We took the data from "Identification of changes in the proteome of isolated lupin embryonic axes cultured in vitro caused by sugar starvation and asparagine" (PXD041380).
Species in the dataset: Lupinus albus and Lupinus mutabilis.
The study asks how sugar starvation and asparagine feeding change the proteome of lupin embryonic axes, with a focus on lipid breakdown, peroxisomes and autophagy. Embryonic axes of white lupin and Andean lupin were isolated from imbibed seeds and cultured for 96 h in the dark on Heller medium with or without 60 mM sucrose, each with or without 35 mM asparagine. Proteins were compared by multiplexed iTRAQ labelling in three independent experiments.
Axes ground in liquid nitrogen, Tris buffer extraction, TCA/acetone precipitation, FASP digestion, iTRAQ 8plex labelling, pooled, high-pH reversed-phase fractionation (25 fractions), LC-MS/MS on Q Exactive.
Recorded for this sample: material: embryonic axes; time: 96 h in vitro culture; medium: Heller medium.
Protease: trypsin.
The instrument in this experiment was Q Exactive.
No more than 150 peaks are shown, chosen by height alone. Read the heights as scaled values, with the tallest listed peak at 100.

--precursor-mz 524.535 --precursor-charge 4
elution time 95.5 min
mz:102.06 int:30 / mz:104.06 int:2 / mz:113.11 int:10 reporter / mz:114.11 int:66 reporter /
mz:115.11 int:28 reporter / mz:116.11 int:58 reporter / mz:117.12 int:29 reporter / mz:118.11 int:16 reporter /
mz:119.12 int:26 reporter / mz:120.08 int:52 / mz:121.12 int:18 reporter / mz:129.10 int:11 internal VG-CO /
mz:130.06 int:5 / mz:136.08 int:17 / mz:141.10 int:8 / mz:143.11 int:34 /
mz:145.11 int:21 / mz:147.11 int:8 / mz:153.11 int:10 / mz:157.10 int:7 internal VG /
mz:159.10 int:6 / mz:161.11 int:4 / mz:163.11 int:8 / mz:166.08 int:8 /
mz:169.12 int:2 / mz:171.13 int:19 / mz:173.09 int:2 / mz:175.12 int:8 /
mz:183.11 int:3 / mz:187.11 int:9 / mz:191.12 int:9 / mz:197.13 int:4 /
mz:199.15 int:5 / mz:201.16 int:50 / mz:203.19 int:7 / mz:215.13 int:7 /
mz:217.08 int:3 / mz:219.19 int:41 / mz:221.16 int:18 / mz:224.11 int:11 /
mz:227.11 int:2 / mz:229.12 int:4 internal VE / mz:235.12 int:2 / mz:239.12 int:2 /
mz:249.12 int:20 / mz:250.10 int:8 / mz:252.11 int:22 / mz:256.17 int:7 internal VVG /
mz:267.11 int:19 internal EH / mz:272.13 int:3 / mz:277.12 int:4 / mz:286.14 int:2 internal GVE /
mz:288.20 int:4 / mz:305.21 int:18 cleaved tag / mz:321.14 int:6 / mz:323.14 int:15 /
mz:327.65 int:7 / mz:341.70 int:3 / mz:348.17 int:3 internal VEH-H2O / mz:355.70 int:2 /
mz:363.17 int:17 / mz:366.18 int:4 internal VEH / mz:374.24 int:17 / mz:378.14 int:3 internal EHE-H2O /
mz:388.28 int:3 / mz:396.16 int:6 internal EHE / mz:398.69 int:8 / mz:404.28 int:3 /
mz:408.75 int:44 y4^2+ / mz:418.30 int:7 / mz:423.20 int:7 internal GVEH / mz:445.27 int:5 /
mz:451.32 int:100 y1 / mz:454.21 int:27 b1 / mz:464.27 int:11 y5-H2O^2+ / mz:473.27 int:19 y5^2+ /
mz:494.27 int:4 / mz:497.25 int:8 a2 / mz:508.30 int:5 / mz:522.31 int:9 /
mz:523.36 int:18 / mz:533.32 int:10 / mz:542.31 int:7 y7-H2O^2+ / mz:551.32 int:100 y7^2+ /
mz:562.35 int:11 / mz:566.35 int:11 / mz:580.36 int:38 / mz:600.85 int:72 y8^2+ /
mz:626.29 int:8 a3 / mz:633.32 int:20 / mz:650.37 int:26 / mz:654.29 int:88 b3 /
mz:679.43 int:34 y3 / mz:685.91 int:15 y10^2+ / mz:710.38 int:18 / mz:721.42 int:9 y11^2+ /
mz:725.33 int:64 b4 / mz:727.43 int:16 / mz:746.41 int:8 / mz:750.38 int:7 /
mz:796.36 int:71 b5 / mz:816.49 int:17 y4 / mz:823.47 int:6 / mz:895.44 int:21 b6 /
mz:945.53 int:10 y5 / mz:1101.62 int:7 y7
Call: [+304.2054]-C[+45.9877]AEAAVVGVEHEVK[+304.2054], probability 65%; or [+304.2054]-C[+45.9877]AEAAVVGVEHVEK[+304.2054], probability 35%